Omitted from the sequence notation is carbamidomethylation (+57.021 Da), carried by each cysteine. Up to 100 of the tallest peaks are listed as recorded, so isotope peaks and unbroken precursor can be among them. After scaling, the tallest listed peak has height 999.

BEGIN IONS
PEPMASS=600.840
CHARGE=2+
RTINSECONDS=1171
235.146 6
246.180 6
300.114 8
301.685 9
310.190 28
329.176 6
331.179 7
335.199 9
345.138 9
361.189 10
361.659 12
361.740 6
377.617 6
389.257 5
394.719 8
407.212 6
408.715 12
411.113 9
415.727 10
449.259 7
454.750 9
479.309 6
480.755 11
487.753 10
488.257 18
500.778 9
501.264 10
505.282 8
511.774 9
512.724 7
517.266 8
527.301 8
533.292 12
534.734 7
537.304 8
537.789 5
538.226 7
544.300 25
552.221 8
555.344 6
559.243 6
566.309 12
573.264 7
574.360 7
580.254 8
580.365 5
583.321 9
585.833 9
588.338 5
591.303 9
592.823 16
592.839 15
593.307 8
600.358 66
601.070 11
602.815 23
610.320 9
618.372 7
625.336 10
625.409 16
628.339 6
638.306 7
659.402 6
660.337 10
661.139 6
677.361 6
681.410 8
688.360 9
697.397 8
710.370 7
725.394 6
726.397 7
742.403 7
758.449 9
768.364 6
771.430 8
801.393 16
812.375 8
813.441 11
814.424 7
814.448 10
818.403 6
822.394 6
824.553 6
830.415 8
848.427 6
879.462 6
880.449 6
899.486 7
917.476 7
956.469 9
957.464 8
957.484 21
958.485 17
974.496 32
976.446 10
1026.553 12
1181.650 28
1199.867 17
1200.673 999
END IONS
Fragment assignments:
- y7-NH3++, 407.212
- y7++, 415.727
- y9++, 487.753
- y4-NH3, 488.257
- y4, 505.282
- y10++, 544.300
- y5, 618.372
- y8-H2O, 899.486
- y8, 917.476
- y9-NH3, 957.484
- y9-NH3 iso1, 958.485
- y9, 974.496
- b10, 1026.553
- parent, 1200.673
Peptide: LIGSPDLSSRR (strong, 90%)
Elemental formula: C50H89N17O17
Theoretical neutral mass: 1199.6622 Da
Matched intensity: 59%
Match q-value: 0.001
Protein match: Phosphoribosylformylglycinamidine synthase subunit PurL (purL, Q57DR8)
Observed mass: 1199.665 Da
Residues the ladder does not order: P5-D6, S8-R10

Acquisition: In terms of species, the sample is from Brucella abortus. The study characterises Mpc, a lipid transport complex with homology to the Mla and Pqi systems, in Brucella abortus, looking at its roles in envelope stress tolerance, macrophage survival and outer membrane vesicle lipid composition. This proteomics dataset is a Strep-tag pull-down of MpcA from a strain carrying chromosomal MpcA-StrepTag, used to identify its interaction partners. Conditions of this sample: material: cell lysate; extract: Strep-tag affinity pull-down of MpcA (MagStrep XT beads). Cleaved with trypsin. Mass spectrometer: timsTOF Pro.